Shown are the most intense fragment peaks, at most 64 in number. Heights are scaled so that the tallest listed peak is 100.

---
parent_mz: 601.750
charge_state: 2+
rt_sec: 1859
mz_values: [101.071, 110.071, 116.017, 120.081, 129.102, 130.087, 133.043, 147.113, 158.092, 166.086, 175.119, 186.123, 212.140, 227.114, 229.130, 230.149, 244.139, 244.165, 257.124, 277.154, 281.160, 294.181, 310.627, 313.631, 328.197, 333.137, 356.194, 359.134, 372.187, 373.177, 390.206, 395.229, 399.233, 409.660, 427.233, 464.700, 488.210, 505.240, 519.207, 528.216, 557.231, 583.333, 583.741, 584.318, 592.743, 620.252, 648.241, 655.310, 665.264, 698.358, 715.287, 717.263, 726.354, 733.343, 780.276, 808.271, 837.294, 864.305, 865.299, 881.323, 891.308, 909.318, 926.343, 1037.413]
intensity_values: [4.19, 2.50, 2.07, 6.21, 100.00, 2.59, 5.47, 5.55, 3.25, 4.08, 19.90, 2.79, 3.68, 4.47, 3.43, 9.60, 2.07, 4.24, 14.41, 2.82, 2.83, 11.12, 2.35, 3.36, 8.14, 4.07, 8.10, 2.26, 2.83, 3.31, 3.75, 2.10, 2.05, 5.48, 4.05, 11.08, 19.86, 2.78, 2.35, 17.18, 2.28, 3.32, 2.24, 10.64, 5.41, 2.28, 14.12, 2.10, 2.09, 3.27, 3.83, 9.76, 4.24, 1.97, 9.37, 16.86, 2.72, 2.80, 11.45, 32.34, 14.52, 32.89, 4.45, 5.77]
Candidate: SREDC(cam)C(cam)TKF (confident)
Elemental formula: C47H75N15O18S2
Calculated mass: 1201.4856 Da
Share of listed intensity explained: 37%
Protein match: Isoform 2 of Neuronal membrane glycoprotein M6-b (Gpm6b, P35803-2)
Position in protein: 297-305
Annotation: imm F (120.081) | imm C(cam) (133.043) | y1 (166.086) | b2-NH3 (227.114) | b2 (244.139) | y2-NH3 (277.154) | y2 (294.181) | y3 (395.229) | b4 (488.210) | b8++ (519.207) | parent-H2O++ (592.743) | b5 (648.241) | y5 (715.287) | a6 (780.276) | b6 (808.271) | a7 (881.323) | b7-H2O (891.308) | b7 (909.318) | b8 (1037.413)

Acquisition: The biological material was derived from Mus musculus. Sample details: genotype: wild type; material: forebrain; extract: integral membrane fraction (carbonate-extracted); time: adult. Cleavage enzyme: trypsin.